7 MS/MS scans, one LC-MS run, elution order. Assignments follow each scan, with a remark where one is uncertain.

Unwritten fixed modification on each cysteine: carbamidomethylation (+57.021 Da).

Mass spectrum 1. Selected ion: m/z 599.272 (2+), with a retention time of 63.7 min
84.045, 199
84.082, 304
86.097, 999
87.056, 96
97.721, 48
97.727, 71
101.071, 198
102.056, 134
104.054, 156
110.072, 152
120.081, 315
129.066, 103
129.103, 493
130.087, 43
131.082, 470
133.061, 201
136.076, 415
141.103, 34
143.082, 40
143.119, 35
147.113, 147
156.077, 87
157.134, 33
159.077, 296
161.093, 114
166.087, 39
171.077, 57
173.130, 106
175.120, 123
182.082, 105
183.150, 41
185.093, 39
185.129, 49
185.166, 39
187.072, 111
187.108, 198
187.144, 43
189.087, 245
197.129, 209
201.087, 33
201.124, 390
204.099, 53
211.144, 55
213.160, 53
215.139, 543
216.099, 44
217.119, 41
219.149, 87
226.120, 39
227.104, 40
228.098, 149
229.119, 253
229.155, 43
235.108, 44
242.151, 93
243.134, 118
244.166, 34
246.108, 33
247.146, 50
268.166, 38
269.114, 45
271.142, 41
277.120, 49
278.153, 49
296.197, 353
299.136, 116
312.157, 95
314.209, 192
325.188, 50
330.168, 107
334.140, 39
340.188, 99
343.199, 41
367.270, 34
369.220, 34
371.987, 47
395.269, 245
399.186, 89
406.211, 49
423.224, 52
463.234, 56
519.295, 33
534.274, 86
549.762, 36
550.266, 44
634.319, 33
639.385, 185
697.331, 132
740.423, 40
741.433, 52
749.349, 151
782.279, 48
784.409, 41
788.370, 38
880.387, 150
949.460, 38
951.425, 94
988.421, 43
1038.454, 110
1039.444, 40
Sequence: SASAMDDLQMK picked at isotope +1
Match confidence: confident
Competing matches: none
Calculated mass: 1195.5213 Da
Backbone bonds with an ion: 9 of 10
Source protein: Uncharacterized protein (NEMVEDRAFT_v1g134994, A7SW91)
Protein positions: 116-126
Fragment ions:
147.11 → y1
278.15 → y2
406.21 → y3
519.30 → y4
634.32 → y5
749.35 → y6
880.39 → y7
951.43 → y8
1038.45 → y9
159.08 → b2
246.11 → b3
129.10 → y1-H2O
130.09 → y1-NH3
228.10 → b3-H2O
299.14 → b4-H2O
131.08 → a2
84.05 → imm. Q-NH3
84.08 → imm. K-NH3
86.10 → imm. L/I
101.07 → imm. Q
104.05 → imm. M

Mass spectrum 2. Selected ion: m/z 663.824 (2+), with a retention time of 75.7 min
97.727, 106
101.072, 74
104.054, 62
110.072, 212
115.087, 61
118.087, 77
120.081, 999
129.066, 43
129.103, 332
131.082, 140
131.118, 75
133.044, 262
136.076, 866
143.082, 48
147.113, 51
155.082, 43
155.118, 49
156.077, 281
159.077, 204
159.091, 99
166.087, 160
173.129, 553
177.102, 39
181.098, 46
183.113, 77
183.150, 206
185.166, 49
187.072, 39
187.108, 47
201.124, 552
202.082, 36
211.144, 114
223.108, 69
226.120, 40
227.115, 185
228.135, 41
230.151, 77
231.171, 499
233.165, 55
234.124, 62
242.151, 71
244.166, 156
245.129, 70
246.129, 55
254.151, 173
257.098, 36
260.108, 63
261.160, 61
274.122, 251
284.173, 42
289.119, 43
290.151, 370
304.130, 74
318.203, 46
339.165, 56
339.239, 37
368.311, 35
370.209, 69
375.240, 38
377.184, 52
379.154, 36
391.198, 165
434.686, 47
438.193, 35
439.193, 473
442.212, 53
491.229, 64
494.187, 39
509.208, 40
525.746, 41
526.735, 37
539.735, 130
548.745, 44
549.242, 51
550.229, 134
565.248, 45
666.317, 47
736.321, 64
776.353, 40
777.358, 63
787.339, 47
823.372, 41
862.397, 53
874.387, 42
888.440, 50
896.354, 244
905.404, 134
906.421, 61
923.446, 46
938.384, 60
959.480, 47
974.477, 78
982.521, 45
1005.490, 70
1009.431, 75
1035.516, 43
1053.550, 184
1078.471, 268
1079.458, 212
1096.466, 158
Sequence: ASYGDKNCISLV
Match confidence: confident
Competing matches: none
Calculated mass: 1325.6286 Da
Backbone bonds with an ion: 9 of 11
Source protein: Lethal giant larvae homologue 2 domain-containing protein (NEMVEDRAFT_v1g85009, A7RKR7)
Protein positions: 300-311
Fragment ions:
118.09 → y1
231.17 → y2
318.20 → y3
1005.49 → y9
159.08 → b2
379.15 → b4
494.19 → b5
736.32 → b7
896.35 → b8
1009.43 → b9
1096.47 → b10
548.75 → b10++
304.13 → b3-H2O
1078.47 → b10-H2O
1079.46 → b10-NH3
539.74 → b10-H2O++
131.08 → a2
133.04 → imm. C(cam)
136.08 → imm. Y
549.24 → b10++ 13C

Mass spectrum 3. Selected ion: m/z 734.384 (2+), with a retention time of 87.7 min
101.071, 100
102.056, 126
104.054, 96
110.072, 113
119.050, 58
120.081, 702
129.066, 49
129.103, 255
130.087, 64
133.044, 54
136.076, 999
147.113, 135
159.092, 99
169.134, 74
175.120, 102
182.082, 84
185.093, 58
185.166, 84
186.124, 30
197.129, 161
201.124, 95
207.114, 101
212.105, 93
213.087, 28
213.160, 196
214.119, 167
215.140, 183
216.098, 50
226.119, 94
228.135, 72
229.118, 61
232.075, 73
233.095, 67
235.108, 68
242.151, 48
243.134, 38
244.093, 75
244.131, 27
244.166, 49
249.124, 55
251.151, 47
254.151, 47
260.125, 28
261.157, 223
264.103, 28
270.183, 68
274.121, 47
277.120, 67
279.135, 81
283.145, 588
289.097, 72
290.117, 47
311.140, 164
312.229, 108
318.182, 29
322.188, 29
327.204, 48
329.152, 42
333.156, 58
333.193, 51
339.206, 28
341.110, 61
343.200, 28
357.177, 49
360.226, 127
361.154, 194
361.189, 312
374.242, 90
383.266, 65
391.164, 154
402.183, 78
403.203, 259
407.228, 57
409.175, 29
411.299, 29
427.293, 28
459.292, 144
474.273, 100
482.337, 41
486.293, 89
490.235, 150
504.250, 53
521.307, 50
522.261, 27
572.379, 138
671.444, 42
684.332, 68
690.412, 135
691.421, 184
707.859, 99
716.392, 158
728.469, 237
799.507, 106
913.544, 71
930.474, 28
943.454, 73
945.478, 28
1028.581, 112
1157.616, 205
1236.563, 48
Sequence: YFEDNAGVIVNVK
Match confidence: confident
Competing matches: none
Calculated mass: 1466.7405 Da
Backbone bonds with an ion: 10 of 12
Source protein: Large ribosomal subunit protein uL14 (NEMVEDRAFT_v1g94285, A7RUW3)
Protein positions: 93-105
Fragment ions:
147.11 → y1
360.23 → y3
459.29 → y4
572.38 → y5
671.44 → y6
728.47 → y7
799.51 → y8
913.54 → y9
1028.58 → y10
1157.62 → y11
311.14 → b2
129.10 → y1-H2O
130.09 → y1-NH3
343.20 → y3-NH3
283.15 → a2
228.14 → internal AGV
270.18 → internal GVI
312.23 → internal VIV
327.20 → internal IVN
102.06 → imm. E
120.08 → imm. F
136.08 → imm. Y

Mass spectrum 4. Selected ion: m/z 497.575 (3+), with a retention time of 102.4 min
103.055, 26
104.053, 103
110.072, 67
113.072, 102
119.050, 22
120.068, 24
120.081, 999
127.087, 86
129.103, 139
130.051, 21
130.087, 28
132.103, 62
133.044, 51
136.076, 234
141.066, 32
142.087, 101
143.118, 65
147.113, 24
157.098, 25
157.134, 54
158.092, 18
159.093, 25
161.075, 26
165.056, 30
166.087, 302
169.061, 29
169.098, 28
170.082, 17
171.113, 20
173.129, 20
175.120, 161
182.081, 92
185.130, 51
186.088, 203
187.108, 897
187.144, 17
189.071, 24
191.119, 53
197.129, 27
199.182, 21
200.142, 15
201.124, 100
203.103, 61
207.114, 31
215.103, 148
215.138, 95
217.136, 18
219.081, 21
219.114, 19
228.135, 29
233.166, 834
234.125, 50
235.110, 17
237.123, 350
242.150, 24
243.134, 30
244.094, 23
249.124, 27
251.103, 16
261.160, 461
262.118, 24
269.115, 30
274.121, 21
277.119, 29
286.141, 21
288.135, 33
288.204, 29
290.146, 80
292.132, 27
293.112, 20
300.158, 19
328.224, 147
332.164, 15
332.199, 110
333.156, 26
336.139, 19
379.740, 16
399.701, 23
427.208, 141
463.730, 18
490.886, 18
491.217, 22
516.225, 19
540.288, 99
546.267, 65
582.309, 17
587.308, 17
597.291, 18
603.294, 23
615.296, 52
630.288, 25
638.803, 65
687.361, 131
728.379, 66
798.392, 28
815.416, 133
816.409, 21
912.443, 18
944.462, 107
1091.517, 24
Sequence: DVANFEQFLHDR
Match confidence: confident
Competing matches: none
Calculated mass: 1489.6950 Da
Backbone bonds with an ion: 10 of 11
Source protein: Large ribosomal subunit protein eL22 (NEMVEDRAFT_v1g124889, A7SNH4)
Protein positions: 23-34
Fragment ions:
175.12 → y1
290.15 → y2
427.21 → y3
540.29 → y4
687.36 → y5
815.42 → y6
944.46 → y7
1091.52 → y8
546.27 → y8++
603.29 → y9++
638.80 → y10++
215.10 → b2
286.14 → b3
158.09 → y1-NH3
798.39 → y6-NH3
399.70 → y6-NH3++
463.73 → y7-H2O++
630.29 → y10-NH3++
187.11 → a2
333.16 → internal ANF
110.07 → imm. H
120.08 → imm. F

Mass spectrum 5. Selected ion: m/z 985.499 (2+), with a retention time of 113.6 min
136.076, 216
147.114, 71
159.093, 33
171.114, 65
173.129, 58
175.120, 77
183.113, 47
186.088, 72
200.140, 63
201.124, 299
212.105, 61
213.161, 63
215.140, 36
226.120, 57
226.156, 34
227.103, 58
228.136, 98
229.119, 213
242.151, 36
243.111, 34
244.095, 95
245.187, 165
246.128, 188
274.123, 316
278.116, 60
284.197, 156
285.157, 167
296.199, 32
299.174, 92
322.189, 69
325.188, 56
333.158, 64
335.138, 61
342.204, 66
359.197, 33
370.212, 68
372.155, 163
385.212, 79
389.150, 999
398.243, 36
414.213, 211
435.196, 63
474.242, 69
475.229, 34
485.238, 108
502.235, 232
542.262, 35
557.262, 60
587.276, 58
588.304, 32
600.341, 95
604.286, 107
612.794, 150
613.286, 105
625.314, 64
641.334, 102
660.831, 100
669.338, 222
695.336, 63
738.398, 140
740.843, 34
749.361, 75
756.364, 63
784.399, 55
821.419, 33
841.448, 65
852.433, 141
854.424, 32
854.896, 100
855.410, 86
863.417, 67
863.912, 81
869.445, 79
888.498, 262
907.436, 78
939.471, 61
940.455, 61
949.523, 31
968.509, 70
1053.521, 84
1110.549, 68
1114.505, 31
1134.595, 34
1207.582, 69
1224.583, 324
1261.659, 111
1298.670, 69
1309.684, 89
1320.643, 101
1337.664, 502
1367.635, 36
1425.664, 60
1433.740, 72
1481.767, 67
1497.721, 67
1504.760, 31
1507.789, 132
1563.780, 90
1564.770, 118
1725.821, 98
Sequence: YNGQPIYAELSPVTDFR
Match confidence: tentative
Competing matches: none
Fragment ions:
175.12 → y1
322.19 → y2
821.42 → y7
1134.60 → y10
1507.79 → y13
278.12 → b2
335.14 → b3
907.44 → b8
136.08 → imm. Y

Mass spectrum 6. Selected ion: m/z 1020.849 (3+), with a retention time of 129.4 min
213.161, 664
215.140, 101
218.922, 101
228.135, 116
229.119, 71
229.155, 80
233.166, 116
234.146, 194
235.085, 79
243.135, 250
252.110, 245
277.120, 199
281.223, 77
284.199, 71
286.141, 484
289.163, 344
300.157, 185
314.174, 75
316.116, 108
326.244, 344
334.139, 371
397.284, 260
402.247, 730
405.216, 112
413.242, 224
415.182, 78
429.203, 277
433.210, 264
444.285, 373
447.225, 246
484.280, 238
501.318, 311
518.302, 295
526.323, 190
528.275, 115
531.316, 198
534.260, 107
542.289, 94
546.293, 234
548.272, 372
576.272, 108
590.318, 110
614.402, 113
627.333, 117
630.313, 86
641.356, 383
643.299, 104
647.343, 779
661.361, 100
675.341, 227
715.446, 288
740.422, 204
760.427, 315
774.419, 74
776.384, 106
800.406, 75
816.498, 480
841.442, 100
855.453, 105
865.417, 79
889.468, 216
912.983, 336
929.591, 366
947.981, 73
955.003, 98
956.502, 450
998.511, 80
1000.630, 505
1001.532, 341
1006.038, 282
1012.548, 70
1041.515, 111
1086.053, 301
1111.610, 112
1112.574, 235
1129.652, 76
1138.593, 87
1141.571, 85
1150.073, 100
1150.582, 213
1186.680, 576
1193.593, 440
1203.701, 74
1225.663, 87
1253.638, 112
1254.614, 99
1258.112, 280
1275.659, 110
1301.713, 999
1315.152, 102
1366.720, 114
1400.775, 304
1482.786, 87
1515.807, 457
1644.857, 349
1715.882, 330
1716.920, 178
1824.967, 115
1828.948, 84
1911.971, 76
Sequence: VGEFLESQCVSPTFIIDHPEIMSPLSK
Match confidence: confident
Competing matches: none
Calculated mass: 3059.4984 Da
Backbone bonds with an ion: 16 of 26
Source protein: Lysine--tRNA ligase (NEMVEDRAFT_v1g228574, A7RR97)
Protein positions: 424-450
Fragment ions:
234.15 → y2
444.29 → y4
531.32 → y5
1001.53 → y9
1138.59 → y10
1253.64 → y11
1366.72 → y12
1824.97 → y16
912.98 → y16++
1911.97 → y17
956.50 → y17++
1006.04 → y18++
1086.05 → y19++
1150.07 → y20++
1193.59 → y21++
1258.11 → y22++
286.14 → b3
433.21 → b4
546.29 → b5
675.34 → b6
855.45 → y15-H2O++
947.98 → y17-NH3++
1141.57 → y20-NH3++
528.28 → b5-H2O
405.22 → a4
518.30 → a5
647.34 → a6
334.14 → internal GEF
447.23 → internal GEFL
1150.58 → y20++ 13C

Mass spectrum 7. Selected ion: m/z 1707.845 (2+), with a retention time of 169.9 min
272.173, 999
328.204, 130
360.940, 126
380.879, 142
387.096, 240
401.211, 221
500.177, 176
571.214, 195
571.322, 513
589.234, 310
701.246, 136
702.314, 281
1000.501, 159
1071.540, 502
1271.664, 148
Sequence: ECDLAIEDINTVINNLDQASLANISDGLEPR picked at isotope +2
Match confidence: leaning
Competing matches: ECDLAIEDINTVINN(deam)LDQASLANISDGLEPR picked at isotope +1 [doubtful]; ECDLAIEDIN(deam)TVINNLDQASLANISDGLEPR picked at isotope +1 [doubtful]; ECDLAIEDINTVIN(deam)NLDQASLANISDGLEPR picked at isotope +1 [doubtful]
Deamidation and a 13C precursor both add about 1 Da.
Source protein: Talin (NEMVEDRAFT_v1g159935, A7RL15)
Protein positions: 1676-1706
Fragment ions (top candidate):
272.17 → y2
401.21 → y3
571.32 → y5
1000.50 → y9
1071.54 → y10
1271.66 → y12
589.23 → b5
702.31 → b6
387.10 → b3-H2O
500.18 → b4-H2O
571.21 → b5-H2O

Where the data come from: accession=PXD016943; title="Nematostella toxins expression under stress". The material is from Nematostella vectensis. The sample: material: whole polyps (3 females pooled); strain: North Carolina population; treatment: control (20 °C, normal conditions). Peptides were produced with trypsin as the protease. Instrument and fragmentation method: Q Exactive, HCD.